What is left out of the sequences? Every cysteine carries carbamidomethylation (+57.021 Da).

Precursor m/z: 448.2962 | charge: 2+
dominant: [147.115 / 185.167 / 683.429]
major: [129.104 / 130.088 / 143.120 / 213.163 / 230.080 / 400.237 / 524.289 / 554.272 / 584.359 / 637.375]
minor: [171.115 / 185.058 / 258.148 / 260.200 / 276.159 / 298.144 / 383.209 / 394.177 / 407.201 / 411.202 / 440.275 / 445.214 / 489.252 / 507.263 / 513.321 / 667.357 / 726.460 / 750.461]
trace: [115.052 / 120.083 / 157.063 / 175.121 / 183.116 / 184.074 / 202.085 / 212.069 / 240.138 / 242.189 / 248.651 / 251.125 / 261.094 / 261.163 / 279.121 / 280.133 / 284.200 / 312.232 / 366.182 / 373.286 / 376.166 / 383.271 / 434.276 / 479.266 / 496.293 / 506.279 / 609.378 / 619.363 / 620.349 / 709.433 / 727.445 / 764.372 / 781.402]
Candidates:
- VIVALPGAR	99%
Modified residues: none | Theoretical neutral mass: 894.5651 Da | Precursor error: +14.2 ppm | Share of listed intensity explained: 32% | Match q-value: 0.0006 | Precursor neutral mass: 894.578 Da
Fragment ions: 175.121: y1, 185.167: a2, 213.163: b2, 248.651: y5-NH3^2+, 284.200: IVA internal, 312.232: b3, 383.209: y4-NH3, 383.271: b4, 400.237: y4, 496.293: y5-NH3, 513.321: y5, 584.359: y6, 683.429: y7

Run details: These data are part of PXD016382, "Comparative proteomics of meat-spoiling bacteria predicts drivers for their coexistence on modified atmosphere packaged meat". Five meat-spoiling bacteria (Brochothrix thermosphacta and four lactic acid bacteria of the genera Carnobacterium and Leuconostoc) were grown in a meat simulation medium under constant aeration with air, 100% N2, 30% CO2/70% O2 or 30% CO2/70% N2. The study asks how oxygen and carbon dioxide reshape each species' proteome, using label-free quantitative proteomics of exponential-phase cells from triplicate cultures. Recorded for this sample: material: bacterial cells; medium: meat simulation medium; time: exponential growth phase. Digestion enzyme: trypsin. Measured on Q Exactive HF-X (HCD).